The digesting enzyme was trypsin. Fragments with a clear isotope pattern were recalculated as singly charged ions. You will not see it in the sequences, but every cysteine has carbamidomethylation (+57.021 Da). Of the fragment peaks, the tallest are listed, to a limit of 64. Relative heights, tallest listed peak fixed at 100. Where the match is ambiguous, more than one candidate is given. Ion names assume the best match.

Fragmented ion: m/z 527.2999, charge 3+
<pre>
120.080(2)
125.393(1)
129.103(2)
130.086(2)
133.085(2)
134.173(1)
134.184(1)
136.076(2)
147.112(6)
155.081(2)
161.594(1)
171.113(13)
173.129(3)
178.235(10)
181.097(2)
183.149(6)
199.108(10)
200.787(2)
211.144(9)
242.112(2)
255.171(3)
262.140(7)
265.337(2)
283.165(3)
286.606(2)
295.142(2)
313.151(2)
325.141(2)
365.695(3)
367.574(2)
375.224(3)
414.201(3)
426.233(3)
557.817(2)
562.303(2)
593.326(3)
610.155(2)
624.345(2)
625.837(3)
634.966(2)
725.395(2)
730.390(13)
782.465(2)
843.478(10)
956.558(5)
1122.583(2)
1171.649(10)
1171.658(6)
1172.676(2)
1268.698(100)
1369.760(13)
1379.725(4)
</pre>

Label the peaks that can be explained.
147.112 y1+ +K
262.140 y2+ +D
375.224 y3+ +I
593.326 y5+ +AF
730.390 y6+ +H
365.695 y6++
843.478 y7+ +L
956.558 y8+ +L
557.817 y10++ +SA
1171.649 y11+ +G
1268.698 y12+ +P
1369.760 y13+ +T
211.144 b2+ +LP
624.345 b7+
129.103 y1-H2O+
130.086 y1-NH3+
725.395 y14-NH3++
183.149 a2+
155.081 internal PG
171.113 internal PT-CO
181.097 internal PT-H2O
199.108 internal PT
242.112 internal PGS
313.151 internal PGSA
426.233 internal PGSAL
120.080 immonium F

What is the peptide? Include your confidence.
#1 LPTPGSALLHAFIDK	99%

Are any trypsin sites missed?
Zero missed sites.